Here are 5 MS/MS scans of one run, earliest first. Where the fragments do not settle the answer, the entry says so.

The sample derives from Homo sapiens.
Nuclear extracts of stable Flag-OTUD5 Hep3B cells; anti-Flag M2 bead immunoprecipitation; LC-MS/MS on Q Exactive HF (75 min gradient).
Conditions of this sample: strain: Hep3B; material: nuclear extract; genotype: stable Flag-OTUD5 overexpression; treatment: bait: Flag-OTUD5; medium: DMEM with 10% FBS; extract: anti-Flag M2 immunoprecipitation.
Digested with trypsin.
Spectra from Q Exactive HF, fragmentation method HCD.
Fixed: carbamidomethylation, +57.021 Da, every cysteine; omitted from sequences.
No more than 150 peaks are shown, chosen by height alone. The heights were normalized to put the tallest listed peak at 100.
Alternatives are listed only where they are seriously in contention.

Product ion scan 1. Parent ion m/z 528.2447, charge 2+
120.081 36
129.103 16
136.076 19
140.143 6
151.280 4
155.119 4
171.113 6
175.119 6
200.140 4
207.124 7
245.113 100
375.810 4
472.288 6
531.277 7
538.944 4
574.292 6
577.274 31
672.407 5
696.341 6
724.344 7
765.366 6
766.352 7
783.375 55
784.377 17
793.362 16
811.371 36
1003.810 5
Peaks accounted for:
- Imm-F, 120.081
- y2, 245.113
- b5, 577.274
- a6, 696.341
- b6, 724.344
- a7, 783.375
- a7 iso1, 784.377
- b7-H2O, 793.362
- b7, 811.371
Best candidate: RFGSEFSPE
Confidence: 75%
Neutral mass: 1054.475 Da

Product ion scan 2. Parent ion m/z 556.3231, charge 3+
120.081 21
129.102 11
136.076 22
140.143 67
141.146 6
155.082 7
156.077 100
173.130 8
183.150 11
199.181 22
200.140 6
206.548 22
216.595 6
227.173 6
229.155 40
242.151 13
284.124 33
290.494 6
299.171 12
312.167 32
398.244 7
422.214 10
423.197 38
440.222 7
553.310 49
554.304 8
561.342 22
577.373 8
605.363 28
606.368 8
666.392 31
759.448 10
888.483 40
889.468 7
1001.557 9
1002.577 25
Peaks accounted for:
- Imm-Y, 136.076
- int(PG), 155.082
- y1, 156.077
- int(LL-CO), 199.181
- int(LL), 227.173
- int(LQ), 242.151
- int(PGE), 284.124
- int(LQG), 299.171
- y3, 312.167
- y4-H2O, 422.214
- y4-NH3, 423.197
- y4, 440.222
- y5, 553.310
- a5, 577.373
- b5, 605.363
- b5 iso1, 606.368
- y6, 666.392
- b7, 759.448
- b8, 888.483
- b9, 1001.557
Best candidate: KIVTYPGELLLQGVH
Confidence: 99%
Modified residues: none | Precursor mass error: +1.2 ppm | Share of listed intensity explained: 64% | Cleavages seen: 8 of 14 | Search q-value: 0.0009 | Protein's organism: Homo sapiens | Neutral mass: 1665.947 Da

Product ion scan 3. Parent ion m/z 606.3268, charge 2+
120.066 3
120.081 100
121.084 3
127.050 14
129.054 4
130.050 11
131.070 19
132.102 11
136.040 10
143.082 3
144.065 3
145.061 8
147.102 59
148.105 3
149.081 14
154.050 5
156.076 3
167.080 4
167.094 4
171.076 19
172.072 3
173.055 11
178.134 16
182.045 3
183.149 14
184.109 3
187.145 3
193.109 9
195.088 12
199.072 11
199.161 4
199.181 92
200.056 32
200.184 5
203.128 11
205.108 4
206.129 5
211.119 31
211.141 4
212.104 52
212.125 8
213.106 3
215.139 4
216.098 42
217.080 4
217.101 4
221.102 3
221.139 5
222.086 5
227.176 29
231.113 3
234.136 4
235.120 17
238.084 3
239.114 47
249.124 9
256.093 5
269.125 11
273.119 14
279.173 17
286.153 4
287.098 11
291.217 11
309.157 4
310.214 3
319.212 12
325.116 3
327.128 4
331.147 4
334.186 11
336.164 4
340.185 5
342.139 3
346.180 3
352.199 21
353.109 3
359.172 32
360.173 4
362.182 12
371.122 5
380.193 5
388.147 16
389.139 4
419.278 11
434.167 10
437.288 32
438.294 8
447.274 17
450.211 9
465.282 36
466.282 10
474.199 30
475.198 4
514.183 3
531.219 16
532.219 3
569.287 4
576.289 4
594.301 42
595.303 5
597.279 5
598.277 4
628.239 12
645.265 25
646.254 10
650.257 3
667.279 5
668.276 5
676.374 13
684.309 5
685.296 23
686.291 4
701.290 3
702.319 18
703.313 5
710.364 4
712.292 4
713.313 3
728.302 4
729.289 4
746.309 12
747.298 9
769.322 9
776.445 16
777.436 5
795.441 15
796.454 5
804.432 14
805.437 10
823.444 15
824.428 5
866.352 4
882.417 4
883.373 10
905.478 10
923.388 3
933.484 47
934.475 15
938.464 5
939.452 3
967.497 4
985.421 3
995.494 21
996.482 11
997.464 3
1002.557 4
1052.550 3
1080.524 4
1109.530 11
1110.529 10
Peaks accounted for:
- Imm-F, 120.081
- Imm-F iso1, 121.084
- y1, 132.102
- b2-NH3, 269.125
- y2, 279.173
- b2, 286.153
- b6 2+, 346.180
- b5-H2O, 576.289
- b5, 594.301
- b5 iso1, 595.303
- a7, 776.445
- b7, 804.432
- b7 iso1, 805.437
- b8, 933.484
Best candidate: ERPPNPIEFL
Confidence: 65%
Neutral mass: 1210.639 Da

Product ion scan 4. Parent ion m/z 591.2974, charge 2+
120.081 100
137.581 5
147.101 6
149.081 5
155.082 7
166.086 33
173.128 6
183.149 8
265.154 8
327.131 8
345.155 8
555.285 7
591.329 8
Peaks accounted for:
- Imm-F, 120.081
- int(GP), 155.082
- y1, 166.086
- y2, 265.154
- b4-H2O, 327.131
- b6, 555.285
Best candidate: EASGPINFTVF
Confidence: 80%
Neutral mass: 1180.580 Da

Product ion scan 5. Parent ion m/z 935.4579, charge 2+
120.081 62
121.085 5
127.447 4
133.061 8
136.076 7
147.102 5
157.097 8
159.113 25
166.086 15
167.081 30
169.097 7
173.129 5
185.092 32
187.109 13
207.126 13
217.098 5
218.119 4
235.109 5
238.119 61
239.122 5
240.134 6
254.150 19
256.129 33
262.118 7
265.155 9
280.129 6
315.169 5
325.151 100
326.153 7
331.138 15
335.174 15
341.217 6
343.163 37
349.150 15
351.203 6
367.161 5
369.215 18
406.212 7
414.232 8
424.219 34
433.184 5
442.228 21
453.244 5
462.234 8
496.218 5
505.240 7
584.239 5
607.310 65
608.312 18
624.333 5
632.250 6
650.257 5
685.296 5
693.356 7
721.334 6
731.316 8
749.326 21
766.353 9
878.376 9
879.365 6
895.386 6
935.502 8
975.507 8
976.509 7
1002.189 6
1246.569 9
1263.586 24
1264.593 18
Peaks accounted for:
- Imm-F, 120.081
- Imm-F iso1, 121.085
- y1, 166.086
- int(PAS-H2O), 238.119
- int(PAS-H2O) iso1, 239.122
- int(PAS), 256.129
- b3, 262.118
- y2, 265.155
- int(NVE-H2O), 325.151
- int(NVE-H2O) iso1, 326.153
- b4-H2O, 331.138
- int(NVE), 343.163
- b4, 349.150
- int(PASL), 369.215
- int(PSASV), 442.228
- b5, 496.218
- y6, 607.310
- y6 iso1, 608.312
- b7-NH3, 650.257
- b8-NH3, 749.326
- b8, 766.353
- b9-NH3, 878.376
- b9, 895.386
- y10, 975.507
- y10 iso1, 976.509
- b13-NH3, 1246.569
- b13, 1263.586
- b13 iso1, 1264.593
Best candidate: GGFSFGNVEPASLPSASVF
Confidence: 90%
Modified residues: none | Precursor mass error: +3.6 ppm | Share of listed intensity explained: 62% | Cleavages seen: 8 of 18 | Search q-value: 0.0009 | Protein's organism: Homo sapiens | Neutral mass: 1868.901 Da